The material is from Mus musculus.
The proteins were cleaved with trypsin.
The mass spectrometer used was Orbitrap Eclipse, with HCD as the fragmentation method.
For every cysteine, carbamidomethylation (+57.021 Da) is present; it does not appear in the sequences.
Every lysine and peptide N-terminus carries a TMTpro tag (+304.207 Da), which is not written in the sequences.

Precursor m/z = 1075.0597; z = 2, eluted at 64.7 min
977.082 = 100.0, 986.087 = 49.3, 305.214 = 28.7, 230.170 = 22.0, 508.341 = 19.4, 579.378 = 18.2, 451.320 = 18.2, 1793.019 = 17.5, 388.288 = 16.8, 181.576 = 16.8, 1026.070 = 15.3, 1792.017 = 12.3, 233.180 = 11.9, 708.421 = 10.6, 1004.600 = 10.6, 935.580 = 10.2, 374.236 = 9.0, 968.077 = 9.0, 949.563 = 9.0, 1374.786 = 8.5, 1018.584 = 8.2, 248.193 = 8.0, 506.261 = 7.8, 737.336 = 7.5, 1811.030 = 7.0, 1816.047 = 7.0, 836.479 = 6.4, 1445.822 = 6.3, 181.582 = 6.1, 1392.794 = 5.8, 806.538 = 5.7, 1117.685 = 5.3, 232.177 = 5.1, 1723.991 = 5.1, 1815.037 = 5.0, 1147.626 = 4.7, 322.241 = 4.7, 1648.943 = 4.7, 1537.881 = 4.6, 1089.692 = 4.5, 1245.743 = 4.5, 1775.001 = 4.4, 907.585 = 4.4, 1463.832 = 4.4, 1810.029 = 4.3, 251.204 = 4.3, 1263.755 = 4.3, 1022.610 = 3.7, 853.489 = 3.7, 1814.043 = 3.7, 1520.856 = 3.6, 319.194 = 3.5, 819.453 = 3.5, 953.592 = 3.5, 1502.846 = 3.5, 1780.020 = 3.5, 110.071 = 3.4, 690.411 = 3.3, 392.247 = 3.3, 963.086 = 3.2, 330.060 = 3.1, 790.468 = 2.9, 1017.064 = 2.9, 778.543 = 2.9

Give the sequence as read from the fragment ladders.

Precursor: m/z 1075.0597; charge: 2+; neutral mass: 2148.105 Da.

y series | from C-terminus | start H2O + H+ (19.018):
y1 451.320: +432.302 = K(+304.21)
y2 508.341: +57.021 = G
y3 579.378: +71.037 = A
y4 708.421: +129.043 = E
y5 836.479: +128.058 = Q
y6 949.563: +113.084 = L/I
Going from the last y ion to the whole peptide (MH+): 1199.55 = a stretch of undetermined residues

What the steps support is (1199.55 Da)LQEAGK; they leave the rest open. Leu and Ile weigh the same, so both are written L.

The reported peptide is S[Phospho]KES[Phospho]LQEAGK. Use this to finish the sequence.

1199.55 = [TMTpro]-S[Phospho]K[TMTpro]ES[Phospho] (calculated 1199.549)
The peptide's calculated mass is 2148.105 Da.

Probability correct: 99%
Matched peaks:
tag ion	305.214
y1	451.320
y2	508.341
y3	579.378
y4-H2O	690.411
y4	708.421
y9-H3PO4²⁺	790.468
b2-H3PO4	806.538
y5-NH3	819.453
y5	836.479
b3-H3PO4	935.580
y6	949.563
y7-H3PO4	1018.584
precursor-H3PO4²⁺	1026.070
y8-H3PO4	1147.626